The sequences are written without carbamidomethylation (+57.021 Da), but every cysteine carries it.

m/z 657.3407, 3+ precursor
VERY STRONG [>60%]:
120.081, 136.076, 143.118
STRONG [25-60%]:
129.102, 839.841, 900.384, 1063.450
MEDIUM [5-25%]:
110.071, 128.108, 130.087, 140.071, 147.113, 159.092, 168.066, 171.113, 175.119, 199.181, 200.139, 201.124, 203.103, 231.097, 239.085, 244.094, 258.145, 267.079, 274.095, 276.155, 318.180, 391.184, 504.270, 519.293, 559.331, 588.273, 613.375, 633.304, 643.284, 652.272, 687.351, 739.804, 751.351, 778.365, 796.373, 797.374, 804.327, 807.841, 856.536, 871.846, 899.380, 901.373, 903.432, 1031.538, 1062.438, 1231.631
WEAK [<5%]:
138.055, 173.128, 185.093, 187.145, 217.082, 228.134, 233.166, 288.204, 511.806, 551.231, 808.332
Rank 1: GLFIKPTVFSEVTDNM(+15.99)R
ID confidence: fairly high, 90%
Alternative assignments: none
Chemical formula: C88H140N22O27S; Precursor mass error: +1.2 ppm; Matched intensity: 26%; Bonds covered: 7 of 16; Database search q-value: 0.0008; Protein: Retinaldehyde dehydrogenase 3 (ALDH1A3, P47895); Location: 390-406; Species: Homo sapiens
Peak identities:
* 175.12 = y1 +R
* 551.23 = y4 +DNM(+15.99)
* 652.27 = y5 +T
* 751.35 = y6 +V
* 171.11 = b2 +GL
* 318.18 = b3 +F
* 856.54 = b8
* 588.27 = y5-CH4SO
* 143.12 = a2
* 120.08 = imm F

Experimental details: Sample from Homo sapiens. Experimental condition: material: integrin adhesion complexes from keratinocytes; time: 72 h culture; extract: DTBP-crosslinked integrin adhesion complex isolation, in-gel trypsin digestion. Enzymatic digestion was performed using trypsin. The instrument was Q Exactive HF.